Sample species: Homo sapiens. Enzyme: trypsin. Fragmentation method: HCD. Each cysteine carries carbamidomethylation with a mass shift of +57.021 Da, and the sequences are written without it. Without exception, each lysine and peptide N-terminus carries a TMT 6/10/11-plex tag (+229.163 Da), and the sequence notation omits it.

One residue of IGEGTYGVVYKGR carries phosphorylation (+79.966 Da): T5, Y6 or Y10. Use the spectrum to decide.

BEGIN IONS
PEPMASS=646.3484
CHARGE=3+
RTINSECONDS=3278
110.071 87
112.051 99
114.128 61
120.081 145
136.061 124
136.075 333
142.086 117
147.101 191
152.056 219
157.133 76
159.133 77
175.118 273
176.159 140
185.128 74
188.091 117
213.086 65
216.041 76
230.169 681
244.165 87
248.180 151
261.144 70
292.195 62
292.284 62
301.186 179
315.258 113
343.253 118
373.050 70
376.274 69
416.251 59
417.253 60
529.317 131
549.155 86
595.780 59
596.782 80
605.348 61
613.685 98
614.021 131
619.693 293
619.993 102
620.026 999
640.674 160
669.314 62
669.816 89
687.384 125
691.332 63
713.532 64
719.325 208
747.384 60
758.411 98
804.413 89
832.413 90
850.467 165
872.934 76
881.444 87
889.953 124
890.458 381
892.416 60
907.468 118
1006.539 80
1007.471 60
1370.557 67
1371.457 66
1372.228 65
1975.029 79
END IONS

A fit to b(7)+ at 907.468 and b(8)+ at 1006.539 is obtained with Y10 and not with Y6. A fit to b(5)+ at 687.384, b(7)+ at 907.468 and b(8)+ at 1006.539 is obtained with Y10 and not with T5. Answer: Y10 (IGEGTYGVVY[Phospho]KGR).

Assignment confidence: 99%
Fragment annotation: [(136.08, "imm(Y)"), (175.12, "y(1)+"), (216.04, "imm(Y(ph))"), (230.17, "cleaved tag"), (315.26, "a(1)+"), (343.25, "b(1)+"), (529.32, "b(3)+"), (613.69, "p-H3PO4+++"), (614.02, "p-H3PO4+++ iso1"), (640.67, "p-NH3+++"), (687.38, "b(5)+"), (907.47, "b(7)+"), (1006.54, "b(8)+")]